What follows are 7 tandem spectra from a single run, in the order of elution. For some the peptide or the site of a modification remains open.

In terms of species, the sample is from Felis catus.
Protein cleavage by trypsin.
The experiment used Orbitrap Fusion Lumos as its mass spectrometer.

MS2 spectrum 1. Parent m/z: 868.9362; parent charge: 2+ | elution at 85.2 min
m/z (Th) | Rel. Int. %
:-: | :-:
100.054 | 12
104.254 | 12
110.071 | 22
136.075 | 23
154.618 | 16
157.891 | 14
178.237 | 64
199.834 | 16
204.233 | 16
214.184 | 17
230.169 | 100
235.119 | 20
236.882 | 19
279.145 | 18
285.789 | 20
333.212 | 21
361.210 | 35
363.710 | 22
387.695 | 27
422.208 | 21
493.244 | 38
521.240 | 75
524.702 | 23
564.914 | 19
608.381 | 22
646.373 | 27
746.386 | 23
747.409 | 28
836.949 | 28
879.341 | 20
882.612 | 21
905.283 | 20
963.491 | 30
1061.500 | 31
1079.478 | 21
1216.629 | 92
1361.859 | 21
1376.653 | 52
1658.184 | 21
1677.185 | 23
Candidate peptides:
1. (tmt)-MC(cam)PGVSEAPALYGR (prob. 0.90)
Modifications: a TMT 6/10/11-plex tag on the N-terminus and carbamidomethylation on C2; Theoretical neutral mass: 1735.8589 Da
Matched peaks:
- y7, 747.409
- y9 +SE, 963.491
- y12 +PGV, 1216.629
- y13 +C(cam), 1376.653
- b1 +(tmt)-M, 361.210
- b2 +C(cam), 521.240
- b8, 1061.500
- a1, 333.212
- a2, 493.244
- Y immonium, 136.075
- whole tag, 230.169

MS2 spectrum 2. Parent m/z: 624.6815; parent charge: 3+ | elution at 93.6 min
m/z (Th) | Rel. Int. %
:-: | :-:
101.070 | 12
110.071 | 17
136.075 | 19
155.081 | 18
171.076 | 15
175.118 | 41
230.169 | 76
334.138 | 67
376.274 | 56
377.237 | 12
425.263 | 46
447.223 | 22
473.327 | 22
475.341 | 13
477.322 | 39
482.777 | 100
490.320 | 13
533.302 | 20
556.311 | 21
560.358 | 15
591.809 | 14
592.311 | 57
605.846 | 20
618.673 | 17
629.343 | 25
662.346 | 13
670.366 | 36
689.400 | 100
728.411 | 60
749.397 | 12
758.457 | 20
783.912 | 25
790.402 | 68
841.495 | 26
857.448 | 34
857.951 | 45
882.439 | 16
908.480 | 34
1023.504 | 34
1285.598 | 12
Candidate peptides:
1. (tmt)-K(tmt)FDDFVETGSIR (prob. 0.99)
Modifications: a TMT 6/10/11-plex tag on the N-terminus and a TMT 6/10/11-plex tag on K1; Theoretical neutral mass: 1871.0195 Da; From protein: Scavenger receptor class B member 2 (SCARB2, A0ABI7YPN9)
Matched peaks:
- y1 +R, 175.118
- y5, 533.302
- y6 +E, 662.346
- y8 +FV, 908.480
- y9 +D, 1023.504
- y11 +FD, 1285.598
- b3++ +(tmt)-K(tmt)FD, 425.263
- b4++ +D, 482.777
- b5++ +F, 556.311
- b6++ +V, 605.846
- b7++ +E, 670.366
- b9++ +TG, 749.397
- b10-H2O++, 783.912
- precursor-H2O+++, 618.673
- whole tag, 230.169

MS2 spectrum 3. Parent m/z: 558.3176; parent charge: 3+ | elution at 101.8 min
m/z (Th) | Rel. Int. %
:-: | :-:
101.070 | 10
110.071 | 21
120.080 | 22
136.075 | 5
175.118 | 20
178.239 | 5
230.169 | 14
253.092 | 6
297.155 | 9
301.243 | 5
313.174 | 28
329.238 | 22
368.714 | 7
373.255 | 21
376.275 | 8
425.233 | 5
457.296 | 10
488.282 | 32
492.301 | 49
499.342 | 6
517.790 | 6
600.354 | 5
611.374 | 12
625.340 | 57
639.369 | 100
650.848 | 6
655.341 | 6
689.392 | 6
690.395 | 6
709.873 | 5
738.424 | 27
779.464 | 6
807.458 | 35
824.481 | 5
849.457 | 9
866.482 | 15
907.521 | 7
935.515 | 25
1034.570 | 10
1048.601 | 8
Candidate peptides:
1. (tmt)-VYFPAQIHDVVR (prob. 0.99)
Modifications: a TMT 6/10/11-plex tag on the N-terminus; Theoretical neutral mass: 1671.9300 Da; From protein: Neutral cholesterol ester hydrolase 1 (NCEH1, A0ABI7WPK8)
Matched peaks:
- y1 +R, 175.118
- y3 +VV, 373.255
- y4 +D, 488.282
- y5 +H, 625.340
- y5++, 313.174
- y6 +I, 738.424
- y7 +Q, 866.482
- y9 +PA, 1034.570
- y9++, 517.790
- b1 +(tmt)-V, 329.238
- b2 +Y, 492.301
- b3 +F, 639.369
- b5 +PA, 807.458
- b6 +Q, 935.515
- b7 +I, 1048.601
- b9++ +HD, 650.848
- y7-NH3, 849.457
- y7-NH3++, 425.233
- a1, 301.243
- a3, 611.374
- a5, 779.464
- a6, 907.521
- int HD, 253.092
- int PAQ, 297.155
- Q immonium, 101.070
- H immonium, 110.071
- F immonium, 120.080
- Y immonium, 136.075
- whole tag, 230.169

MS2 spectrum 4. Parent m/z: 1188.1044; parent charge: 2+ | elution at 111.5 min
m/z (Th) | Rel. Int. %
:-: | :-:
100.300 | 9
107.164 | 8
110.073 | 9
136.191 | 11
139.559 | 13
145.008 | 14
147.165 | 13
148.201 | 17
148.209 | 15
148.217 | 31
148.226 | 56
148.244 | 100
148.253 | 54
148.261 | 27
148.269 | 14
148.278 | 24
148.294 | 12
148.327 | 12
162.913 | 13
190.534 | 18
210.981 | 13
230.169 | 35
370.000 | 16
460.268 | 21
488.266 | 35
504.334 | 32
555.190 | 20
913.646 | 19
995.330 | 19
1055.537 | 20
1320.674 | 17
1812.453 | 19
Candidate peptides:
1. (tmt)-SGNPNGEGLPSWPAYDQK(tmt) (prob. 0.60)
2. another sequence or form (prob. 0.40)
Matched peaks:
- y2 +QK(tmt), 504.334
- y9, 1320.674
- b3 +(tmt)-SGN, 488.266
- b9, 1055.537
- a3, 460.268
- whole tag, 230.169

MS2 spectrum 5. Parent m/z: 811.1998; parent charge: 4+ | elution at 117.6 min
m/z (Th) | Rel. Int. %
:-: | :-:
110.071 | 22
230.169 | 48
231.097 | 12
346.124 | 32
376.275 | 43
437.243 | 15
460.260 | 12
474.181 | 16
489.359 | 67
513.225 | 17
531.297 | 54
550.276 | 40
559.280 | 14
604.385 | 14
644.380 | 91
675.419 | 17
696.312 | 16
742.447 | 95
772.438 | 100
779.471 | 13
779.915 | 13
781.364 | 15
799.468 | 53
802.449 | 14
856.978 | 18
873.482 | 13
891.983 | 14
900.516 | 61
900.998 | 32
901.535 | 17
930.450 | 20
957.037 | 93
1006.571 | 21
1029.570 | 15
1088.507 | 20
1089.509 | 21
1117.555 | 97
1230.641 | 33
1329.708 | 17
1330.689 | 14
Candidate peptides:
1. (tmt)-ETAIQTEDLVISDNPK(tmt)EPQADLK(tmt) (prob. 0.99)
Modifications: a TMT 6/10/11-plex tag on the N-terminus, a TMT 6/10/11-plex tag on K16 and a TMT 6/10/11-plex tag on K23; Theoretical neutral mass: 3240.7698 Da; From protein: Cordon-bleu ubiquitin-like domain-containing protein (COBLL1, A0ABI7ZK83)
Matched peaks:
- y1 +K(tmt), 376.275
- y2 +L, 489.359
- y3 +D, 604.385
- y4 +A, 675.419
- y7 +EPQ, 1029.570
- y9++ +PK(tmt), 742.447
- y10++ +N, 799.468
- y11++ +D, 856.978
- y13++ +IS, 957.037
- y14++ +V, 1006.571
- b2 +(tmt)-ET, 460.260
- b3 +A, 531.297
- b4 +I, 644.380
- b5 +Q, 772.438
- b6 +T, 873.482
- b8 +ED, 1117.555
- b9 +L, 1230.641
- b10 +V, 1329.708
- y12-NH3++, 891.983
- int TE, 231.097
- int TED, 346.124
- int QTED, 474.181
- whole tag, 230.169

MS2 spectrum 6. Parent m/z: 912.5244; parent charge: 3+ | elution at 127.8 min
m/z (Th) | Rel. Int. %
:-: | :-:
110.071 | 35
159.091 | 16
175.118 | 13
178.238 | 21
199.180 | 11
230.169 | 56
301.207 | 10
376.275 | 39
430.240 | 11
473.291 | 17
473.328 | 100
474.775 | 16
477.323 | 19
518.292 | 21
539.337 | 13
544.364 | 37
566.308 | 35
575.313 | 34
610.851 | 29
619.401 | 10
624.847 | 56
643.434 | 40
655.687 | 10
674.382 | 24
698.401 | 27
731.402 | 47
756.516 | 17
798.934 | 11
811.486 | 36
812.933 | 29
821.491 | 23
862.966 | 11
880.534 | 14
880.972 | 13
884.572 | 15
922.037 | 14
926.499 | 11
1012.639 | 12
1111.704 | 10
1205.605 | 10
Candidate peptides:
1. (tmt)-ATAPQLHSNVVNYVQQIVAPK(tmt) (prob. 0.99)
Modifications: a TMT 6/10/11-plex tag on the N-terminus and a TMT 6/10/11-plex tag on K21; Theoretical neutral mass: 2734.5536 Da; From protein: Peptidase M1 leukotriene A4 hydrolase/aminopeptidase C-terminal domain-containing protein (RNPEP, A0ABI7YND1)
Matched peaks:
- y1 +K(tmt), 376.275
- y2 +P, 473.328
- y3 +A, 544.364
- y4 +V, 643.434
- y5 +I, 756.516
- y6 +Q, 884.572
- y7 +Q, 1012.639
- y8 +V, 1111.704
- b1 +(tmt)-A, 301.207
- b3 +TA, 473.291
- b5 +PQ, 698.401
- b6 +L, 811.486
- b7++ +H, 474.775
- b8++ +S, 518.292
- b9++ +N, 575.313
- b10++ +V, 624.847
- b11++ +V, 674.382
- b12++ +N, 731.402
- b13++ +Y, 812.933
- b15++ +VQ, 926.499
- b9-H2O++, 566.308
- H immonium, 110.071
- whole tag, 230.169

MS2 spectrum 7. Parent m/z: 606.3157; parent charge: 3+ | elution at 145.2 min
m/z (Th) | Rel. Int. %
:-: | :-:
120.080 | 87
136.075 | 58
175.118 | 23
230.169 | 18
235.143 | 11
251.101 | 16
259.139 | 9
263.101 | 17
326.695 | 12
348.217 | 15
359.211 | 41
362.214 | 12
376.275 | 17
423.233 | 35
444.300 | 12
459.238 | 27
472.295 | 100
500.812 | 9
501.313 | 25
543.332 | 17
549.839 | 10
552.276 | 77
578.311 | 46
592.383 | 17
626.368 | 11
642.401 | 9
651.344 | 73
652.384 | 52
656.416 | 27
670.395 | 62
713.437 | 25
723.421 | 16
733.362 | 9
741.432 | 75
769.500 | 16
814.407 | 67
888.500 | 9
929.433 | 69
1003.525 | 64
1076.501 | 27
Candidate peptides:
1. (tmt)-ELPTAFDYVEFTR (prob. 0.99)
Modifications: a TMT 6/10/11-plex tag on the N-terminus; Theoretical neutral mass: 1815.9246 Da; From protein: Spectrin alpha, non-erythrocytic 1 (SPTAN1, A0ABI8AFI9)
Matched peaks:
- y1 +R, 175.118
- y3 +FT, 423.233
- y4 +E, 552.276
- y5 +V, 651.344
- y6 +Y, 814.407
- y7 +D, 929.433
- y8 +F, 1076.501
- b1 +(tmt)-E, 359.211
- b2 +L, 472.295
- b4 +PT, 670.395
- b5 +A, 741.432
- b6 +F, 888.500
- b7 +D, 1003.525
- y2-NH3, 259.139
- b4-H2O, 652.384
- b5-H2O, 723.421
- a2, 444.300
- a4, 642.401
- a5, 713.437
- int FD, 263.101
- F immonium, 120.080
- Y immonium, 136.075
- whole tag, 230.169
Probably co-isolated: (tmt)-VVDLLAQDADIVC(cam)R (3+, m/z 606.00): b3 543.332, b4 656.416, y6 733.362, b5 769.500